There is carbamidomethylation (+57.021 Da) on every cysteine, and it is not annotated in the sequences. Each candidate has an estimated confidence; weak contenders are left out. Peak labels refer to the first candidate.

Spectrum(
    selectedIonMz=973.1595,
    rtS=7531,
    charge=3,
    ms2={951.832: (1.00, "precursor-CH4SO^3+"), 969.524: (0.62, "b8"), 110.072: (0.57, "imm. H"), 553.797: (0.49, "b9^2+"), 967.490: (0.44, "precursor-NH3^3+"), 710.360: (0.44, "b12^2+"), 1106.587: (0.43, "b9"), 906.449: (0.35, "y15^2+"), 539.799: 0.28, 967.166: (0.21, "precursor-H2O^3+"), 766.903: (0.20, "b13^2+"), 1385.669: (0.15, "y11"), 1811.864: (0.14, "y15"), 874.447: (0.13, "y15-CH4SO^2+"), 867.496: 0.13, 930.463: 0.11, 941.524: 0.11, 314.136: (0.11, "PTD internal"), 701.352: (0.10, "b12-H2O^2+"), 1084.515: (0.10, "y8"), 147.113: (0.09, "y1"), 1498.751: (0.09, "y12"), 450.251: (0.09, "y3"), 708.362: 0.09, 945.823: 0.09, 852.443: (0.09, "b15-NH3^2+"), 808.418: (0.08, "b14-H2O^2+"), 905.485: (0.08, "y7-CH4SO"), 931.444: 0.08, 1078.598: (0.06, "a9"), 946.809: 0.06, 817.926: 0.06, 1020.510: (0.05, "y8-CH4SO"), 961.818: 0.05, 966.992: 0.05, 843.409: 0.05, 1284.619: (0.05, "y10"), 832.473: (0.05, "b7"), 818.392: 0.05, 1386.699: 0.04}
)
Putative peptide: LLRFQSSHHPTDITSLDQYVERM(ox)K
How sure: 90%
Modified residues: oxidation on M23 | Elemental formula: C127H201N37O40S | Error: +0.5 ppm | Explained intensity: 83% | Cleavages seen: 9 of 23 | Protein: Endoplasmin (HSP90B1, P14625) | Taxon: Homo sapiens | Neutral mass: 2916.457 Da

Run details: Sample organism: Homo sapiens. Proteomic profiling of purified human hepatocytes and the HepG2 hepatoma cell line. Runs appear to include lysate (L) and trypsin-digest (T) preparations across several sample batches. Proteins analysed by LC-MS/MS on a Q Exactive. Experimental condition: method: Q Exactive, LC-MS/MS. Protease: trypsin. Fragmentation method: HCD.